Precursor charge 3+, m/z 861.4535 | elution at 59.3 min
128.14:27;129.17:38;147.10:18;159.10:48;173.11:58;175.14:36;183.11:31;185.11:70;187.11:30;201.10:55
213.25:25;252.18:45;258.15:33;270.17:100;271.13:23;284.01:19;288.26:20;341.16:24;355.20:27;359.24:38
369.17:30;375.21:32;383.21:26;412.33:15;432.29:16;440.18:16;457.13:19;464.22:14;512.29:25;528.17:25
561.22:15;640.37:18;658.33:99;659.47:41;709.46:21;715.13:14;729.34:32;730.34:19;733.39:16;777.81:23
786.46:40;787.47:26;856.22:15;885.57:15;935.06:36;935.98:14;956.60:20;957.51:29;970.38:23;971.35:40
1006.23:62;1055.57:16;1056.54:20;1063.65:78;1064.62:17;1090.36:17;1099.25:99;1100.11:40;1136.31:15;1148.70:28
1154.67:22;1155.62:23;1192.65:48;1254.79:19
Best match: VTSVADAAENAHYVVVAVKPADVEK
Estimated probability: 0.99
Other possibilities: none
PTMs: none | Molecular formula: C114H184N30O38 | Precursor error: -0.0 ppm | Share of listed intensity explained: 38% | Backbone bonds with an ion: 13 of 24 | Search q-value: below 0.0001 | Taxon: Mycolicibacterium smegmatis
Ion assignments:
128.14:27 "?";129.17:38 "y1-H2O";147.10:18 "y1";159.10:48 "?";173.11:58 "a2";175.14:36 "?";183.11:31 "b2-H2O";185.11:70 "?";187.11:30 "?";201.10:55 "b2"
213.25:25 "?";252.18:45 "?";258.15:33 "?";270.17:100 "b3-H2O";271.13:23 "?";284.01:19 "?";288.26:20 "b3";341.16:24 "?";355.20:27 "?";359.24:38 "?"
369.17:30 "b4-H2O";375.21:32 "y3";383.21:26 "?";412.33:15 "?";432.29:16 "?";440.18:16 "b5-H2O";457.13:19 "?";464.22:14 "?";512.29:25 "?";528.17:25 "?"
561.22:15 "y5";640.37:18 "y6-H2O";658.33:99 "y6";659.47:41 "y6 iso1";709.46:21 "?";715.13:14 "b14^2 or b8";729.34:32 "?";730.34:19 "?";733.39:16 "?";777.81:23 "y14^2"
786.46:40 "y7";787.47:26 "y7 iso1";856.22:15 "?";885.57:15 "y8";935.06:36 "?";935.98:14 "?";956.60:20 "y9";957.51:29 "?";970.38:23 "y18^2";971.35:40 "?"
1006.23:62 "?";1055.57:16 "y10";1056.54:20 "?";1063.65:78 "?";1064.62:17 "?";1090.36:17 "?";1099.25:99 "?";1100.11:40 "?";1136.31:15 "?";1148.70:28 "?"
1154.67:22 "y11";1155.62:23 "?";1192.65:48 "?";1254.79:19 "?"

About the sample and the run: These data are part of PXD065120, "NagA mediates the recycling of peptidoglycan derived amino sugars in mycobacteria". Organism(s): Mycolicibacterium smegmatis. Sample conditions: material: whole cells; medium: Middlebrook 7H9; time: mid-exponential phase (OD600 0.8); genotype: nagA deletion mutant. Proteins were subjected to digestion with trypsin. Measurements were performed with Orbitrap Fusion as the instrument. Fragments were measured at unit resolution, so match them within 0.5 m/z.